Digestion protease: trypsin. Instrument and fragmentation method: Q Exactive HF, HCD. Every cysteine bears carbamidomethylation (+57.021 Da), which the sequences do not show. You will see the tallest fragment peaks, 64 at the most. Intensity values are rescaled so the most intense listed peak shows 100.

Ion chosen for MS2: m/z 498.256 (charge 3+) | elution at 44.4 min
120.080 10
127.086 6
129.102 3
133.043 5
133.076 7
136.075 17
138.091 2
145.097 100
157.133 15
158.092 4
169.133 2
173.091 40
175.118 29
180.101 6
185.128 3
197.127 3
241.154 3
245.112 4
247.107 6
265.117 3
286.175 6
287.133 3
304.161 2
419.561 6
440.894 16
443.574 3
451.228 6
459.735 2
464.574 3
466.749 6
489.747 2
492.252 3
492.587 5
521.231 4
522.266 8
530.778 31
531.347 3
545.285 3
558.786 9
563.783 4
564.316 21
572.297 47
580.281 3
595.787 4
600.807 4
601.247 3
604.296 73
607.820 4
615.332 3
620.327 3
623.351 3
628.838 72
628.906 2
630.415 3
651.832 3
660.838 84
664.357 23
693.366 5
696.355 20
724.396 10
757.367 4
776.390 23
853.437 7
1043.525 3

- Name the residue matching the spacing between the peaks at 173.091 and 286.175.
  Delta = 113.084; match: leucine or isoleucine (L/I) (residue mass 113.084).

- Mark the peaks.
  [(145.10, "a2"), (660.84, "y10²⁺"), (604.30, "y9²⁺"), (628.84, "y10-CH4SO²⁺"), (572.30, "y9-CH4SO²⁺"), (173.09, "b2"), (530.78, "y8²⁺"), (175.12, "y1"), (664.36, "y11-CH4SO²⁺"), (776.39, "y6"), (564.32, "y4"), (696.36, "y11²⁺"), (440.89, "y10³⁺"), (157.13, "int. AI-CO"), (120.08, "imm F"), (522.27, "y8-NH3²⁺"), (286.18, "b3"), (466.75, "y7²⁺"), (451.23, "y3"), (492.59, "parent-H2O³⁺ iso1"), (595.79, "y9-NH3²⁺"), (158.09, "y1-NH3"), (185.13, "int. AI"), (464.57, "y11³⁺"), (492.25, "parent-H2O³⁺"), (287.13, "y2-NH3"), (651.83, "y10-H2O²⁺"), (545.29, "int. IM(+15.99)QR"), (1043.53, "y8-NH3"), (304.16, "y2")]

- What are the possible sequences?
  TAIM(+15.99)QRPDLFER - 0.99